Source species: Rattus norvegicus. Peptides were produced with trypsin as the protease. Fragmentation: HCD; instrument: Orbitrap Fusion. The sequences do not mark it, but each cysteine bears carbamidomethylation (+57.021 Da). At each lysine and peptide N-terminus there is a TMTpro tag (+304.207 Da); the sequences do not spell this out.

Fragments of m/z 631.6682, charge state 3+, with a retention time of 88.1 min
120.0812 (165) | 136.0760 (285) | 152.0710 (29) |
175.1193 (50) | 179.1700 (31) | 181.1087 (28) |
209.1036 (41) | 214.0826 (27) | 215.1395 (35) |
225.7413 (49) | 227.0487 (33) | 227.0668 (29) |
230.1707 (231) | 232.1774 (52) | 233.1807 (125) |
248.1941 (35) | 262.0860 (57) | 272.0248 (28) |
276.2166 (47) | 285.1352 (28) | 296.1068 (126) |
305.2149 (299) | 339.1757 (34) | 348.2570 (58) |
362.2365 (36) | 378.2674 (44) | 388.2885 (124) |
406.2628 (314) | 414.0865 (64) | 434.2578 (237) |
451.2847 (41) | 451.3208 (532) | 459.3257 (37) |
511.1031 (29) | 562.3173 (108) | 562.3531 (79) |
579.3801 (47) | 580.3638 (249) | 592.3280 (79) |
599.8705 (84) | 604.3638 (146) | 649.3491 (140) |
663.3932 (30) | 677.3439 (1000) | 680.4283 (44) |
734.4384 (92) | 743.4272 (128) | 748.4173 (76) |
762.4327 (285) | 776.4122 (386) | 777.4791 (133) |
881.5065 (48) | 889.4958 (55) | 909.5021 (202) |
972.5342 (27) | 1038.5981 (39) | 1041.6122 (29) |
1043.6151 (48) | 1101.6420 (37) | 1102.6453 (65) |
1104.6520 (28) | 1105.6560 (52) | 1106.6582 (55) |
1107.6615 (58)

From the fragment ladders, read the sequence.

Since the precursor at m/z 631.6682 has charge 3+, its neutral mass is 1891.983 Da.

y ions: C-terminus first, starting mass water plus a proton (19.018):
y1 451.3208: +432.3030 = K(+304.21)
y2 580.3638: +129.0430 = E
y3 743.4272: +163.0634 = Y
From the last y ion to the whole peptide (MH+): 1149.56 = a gap, left open

b series, read from the N-terminus, beginning at a proton (1.007):
b1 434.2578: +433.2505 = E with the terminal +304.21
b2 562.3173: +128.0595 = Q
b3 677.3439: +115.0266 = D
b4 776.4122: +99.0683 = V
b5 889.4958: +113.0836 = L/I

Given the precursor mass, the b ion at 889.4958 and the y ion at 743.4272 break bonds that are 261.07 apart: perhaps C(+57.02) + T, or M(+15.99) + N (order unknown)

These singly charged ions give only part of the sequence: EQDVL<261.07>YEK. Mass does not tell L from I, so L stands for either.

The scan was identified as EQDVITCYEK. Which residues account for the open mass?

The gap of 261.07 is TC(+57.02), calculated 261.078.
Peptide mass: 1891.985 Da (calculated).

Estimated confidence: very strong
Fragment ions:
mz,ion
136.0760,imm Y
215.1395,int. IT
262.0860,int. TC
305.2149,tag ion
406.2628,a1
434.2578,b1
451.3208,y1
562.3173,b2
562.3531,y2-H2O
580.3638,y2
649.3491,a3
677.3439,b3
743.4272,y3
748.4173,a4
776.4122,b4
889.4958,b5
972.5342,b6-H2O